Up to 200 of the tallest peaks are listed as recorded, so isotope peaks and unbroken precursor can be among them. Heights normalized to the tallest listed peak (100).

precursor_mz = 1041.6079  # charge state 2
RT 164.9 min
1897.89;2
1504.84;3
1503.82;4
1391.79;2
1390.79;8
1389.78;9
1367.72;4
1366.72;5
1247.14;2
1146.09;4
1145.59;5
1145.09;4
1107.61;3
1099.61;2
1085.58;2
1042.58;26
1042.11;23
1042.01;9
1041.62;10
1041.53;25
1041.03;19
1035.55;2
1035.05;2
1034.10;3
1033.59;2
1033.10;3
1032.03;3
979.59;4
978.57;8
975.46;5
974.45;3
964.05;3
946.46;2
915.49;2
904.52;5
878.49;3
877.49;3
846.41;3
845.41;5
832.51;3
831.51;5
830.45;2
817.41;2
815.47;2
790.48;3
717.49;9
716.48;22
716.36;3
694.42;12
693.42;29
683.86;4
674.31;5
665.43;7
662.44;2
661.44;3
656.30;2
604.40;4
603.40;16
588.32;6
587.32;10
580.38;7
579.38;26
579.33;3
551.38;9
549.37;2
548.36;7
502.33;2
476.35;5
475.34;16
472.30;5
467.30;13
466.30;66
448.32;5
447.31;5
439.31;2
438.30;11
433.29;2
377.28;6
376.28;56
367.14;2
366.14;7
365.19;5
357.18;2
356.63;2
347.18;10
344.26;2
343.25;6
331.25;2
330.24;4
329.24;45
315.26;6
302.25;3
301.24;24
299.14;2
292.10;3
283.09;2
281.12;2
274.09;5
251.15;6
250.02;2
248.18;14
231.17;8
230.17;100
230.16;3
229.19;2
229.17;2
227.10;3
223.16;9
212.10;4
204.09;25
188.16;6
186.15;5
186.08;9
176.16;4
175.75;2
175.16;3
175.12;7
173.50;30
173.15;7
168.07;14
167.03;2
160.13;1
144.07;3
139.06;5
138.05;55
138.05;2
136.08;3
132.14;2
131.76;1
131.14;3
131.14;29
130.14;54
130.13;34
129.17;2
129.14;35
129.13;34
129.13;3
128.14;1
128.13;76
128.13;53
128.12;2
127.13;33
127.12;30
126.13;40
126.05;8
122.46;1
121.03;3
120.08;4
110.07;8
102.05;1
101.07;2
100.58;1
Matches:
- (+229.16)-VHINPNSLFDIQVK(+229.16) (confidence 99%)
PTMs: a TMT 6/10/11-plex tag on the N-terminus and a TMT 6/10/11-plex tag on K14 | Molecular formula: C90[13C]8H158N22[15N]2O25 | Calculated mass: 2081.2039 Da | Precursor error: -1.3 ppm | Intensity explained: 67% | Backbone bonds with an ion: 12 of 13 | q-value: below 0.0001
Identified fragments: 101.07 = immonium Q; 110.07 = immonium H; 120.08 = immonium F; 126.13 = reporter ion; 127.12 = reporter ion; 127.13 = reporter ion; 128.12 = reporter ion; 128.13 = reporter ion; 128.13 = reporter ion; 128.14 = reporter ion; 129.13 = reporter ion; 129.13 = reporter ion; 129.14 = reporter ion; 130.13 = reporter ion; 130.14 = reporter ion; 131.14 = reporter ion; 131.14 = reporter ion; 132.14 = reporter ion 13C; 212.10 = internal NP; 223.16 = internal HI-CO; 230.17 = cleaved tag; 231.17 = cleaved tag 13C; 251.15 = internal HI; 281.12 = internal PNS-H2O; 299.14 = internal PNS; 301.24 = a1+; 302.25 = a1+ 13C; 329.24 = b1+; 330.24 = b1+ 13C; 357.18 = internal DIQ; 365.19 = internal HIN; 376.28 = y1+; 377.28 = y1+ 13C; 438.30 = a2+; 439.31 = a2+ 13C; 466.30 = b2+; 467.30 = b2+ 13C; 475.34 = y2+; 476.35 = y2+ 13C; 551.38 = a3+; 579.38 = b3+; 580.38 = b3+ 13C; 603.40 = y3+; 604.40 = y3+ 13C; 665.43 = a4+; 674.31 = internal PNSLFD; 683.86 = b10++; 693.42 = b4+; 694.42 = b4+ 13C; 716.48 = y4+; 717.49 = y4+ 13C; 790.48 = b5+; 831.51 = y5+; 832.51 = y5+ 13C; 877.49 = y13++; 904.52 = b6+; 978.57 = y6+; 979.59 = y6+ 13C; 1033.10 = precursor-NH3++; 1366.72 = b10+; 1367.72 = b10+ 13C; 1389.78 = y10+; 1390.79 = y10+ 13C; 1391.79 = y10+ 13C2; 1503.82 = y11+; 1504.84 = y11+ 13C
Likely also present: (+229.16)-LEDEEEMNAELTAK(+229.16)/2 at m/z 1040.53, with 447.31 = y2+; 472.30 = b2+; 548.36 = y3+; 587.32 = b3+; 661.44 = y4+; 716.36 = b4+; 845.41 = b5+; 974.45 = b6+

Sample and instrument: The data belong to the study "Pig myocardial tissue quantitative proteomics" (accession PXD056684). This one is from Sus scrofa domesticus. Sample details: strain: Large White; material: myocardial tissue. Proteolytic enzyme: trypsin. Recorded with HCD fragmentation (instrument: Orbitrap Fusion).